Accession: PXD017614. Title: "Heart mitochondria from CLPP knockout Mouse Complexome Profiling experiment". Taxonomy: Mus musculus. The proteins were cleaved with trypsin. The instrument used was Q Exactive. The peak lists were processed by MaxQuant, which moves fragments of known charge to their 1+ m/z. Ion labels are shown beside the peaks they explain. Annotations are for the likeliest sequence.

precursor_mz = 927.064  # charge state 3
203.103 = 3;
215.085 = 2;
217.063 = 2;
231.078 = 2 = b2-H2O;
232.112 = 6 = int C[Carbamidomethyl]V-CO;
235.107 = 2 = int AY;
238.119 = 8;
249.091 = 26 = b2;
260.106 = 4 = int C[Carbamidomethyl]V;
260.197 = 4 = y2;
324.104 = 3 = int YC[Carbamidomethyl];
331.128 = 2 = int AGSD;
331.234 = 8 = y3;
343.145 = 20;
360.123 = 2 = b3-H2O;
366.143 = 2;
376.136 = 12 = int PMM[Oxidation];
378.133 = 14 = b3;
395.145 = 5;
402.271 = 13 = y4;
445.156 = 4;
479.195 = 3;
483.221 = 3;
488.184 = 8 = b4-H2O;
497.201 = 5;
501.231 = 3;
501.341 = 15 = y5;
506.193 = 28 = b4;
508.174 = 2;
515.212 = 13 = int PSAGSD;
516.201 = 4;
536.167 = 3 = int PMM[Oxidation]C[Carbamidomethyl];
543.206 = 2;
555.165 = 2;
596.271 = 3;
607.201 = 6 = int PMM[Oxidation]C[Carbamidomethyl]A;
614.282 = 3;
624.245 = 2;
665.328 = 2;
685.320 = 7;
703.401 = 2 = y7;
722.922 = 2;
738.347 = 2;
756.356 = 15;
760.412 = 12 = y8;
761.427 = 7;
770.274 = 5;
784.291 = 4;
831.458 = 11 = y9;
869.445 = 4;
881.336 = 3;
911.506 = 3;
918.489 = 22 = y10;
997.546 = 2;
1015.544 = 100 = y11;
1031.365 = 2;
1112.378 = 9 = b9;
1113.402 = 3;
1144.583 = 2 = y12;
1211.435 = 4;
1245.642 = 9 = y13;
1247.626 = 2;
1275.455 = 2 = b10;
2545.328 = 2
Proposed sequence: M[Oxidation]TEQPMM[Oxidation]C[Carbamidomethyl]AYC[Carbamidomethyl]VTEPSAGSDVAAIK [uncertain, 60%]; alternatively M[Oxidation]TEQPM[Oxidation]MC[Carbamidomethyl]AYC[Carbamidomethyl]VTEPSAGSDVAAIK [uncertain, 40%]
The fragments leave the site open.
Organism: Mus musculus; Neutral mass: 2778.170 Da